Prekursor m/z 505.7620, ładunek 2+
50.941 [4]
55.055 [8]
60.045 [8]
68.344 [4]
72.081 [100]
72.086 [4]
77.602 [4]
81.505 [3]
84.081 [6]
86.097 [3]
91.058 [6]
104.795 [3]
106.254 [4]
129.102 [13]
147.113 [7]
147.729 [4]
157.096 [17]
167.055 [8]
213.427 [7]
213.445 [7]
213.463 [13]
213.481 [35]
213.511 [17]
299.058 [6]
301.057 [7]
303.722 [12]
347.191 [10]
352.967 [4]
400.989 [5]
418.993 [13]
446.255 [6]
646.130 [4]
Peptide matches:
- VGSGTYVAEK, probability 0.90
PTMs: none
Calculated monoisotopic mass: 1009.5080 Da
Precursor mass error: +1.4 ppm
Explained intensity: 47%
Bond coverage: 4 of 9
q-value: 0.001
Protein: GntR family (MngR) (FTRO_0060680, A0A3F3H4G2)
Organism: Fructobacillus tropaeoli
Precursor neutral mass: 1009.509 Da
Residues the ladder does not order: V1-G2, S3-Y6, A8-E9
Fragment ions:
imm. S 60.05
imm. V 72.08
imm. K-NH3 84.08
a2 129.10
y1 147.11
b2 157.10
y3 347.19
y4 446.26

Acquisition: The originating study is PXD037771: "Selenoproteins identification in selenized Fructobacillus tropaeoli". The sample under study is from Fructobacillus tropaeoli. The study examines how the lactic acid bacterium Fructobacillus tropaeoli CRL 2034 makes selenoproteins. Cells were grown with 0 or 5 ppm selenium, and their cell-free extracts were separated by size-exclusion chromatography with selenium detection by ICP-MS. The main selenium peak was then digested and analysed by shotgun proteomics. Digested with trypsin. Instrument: Q Exactive HF; fragmentation: HCD.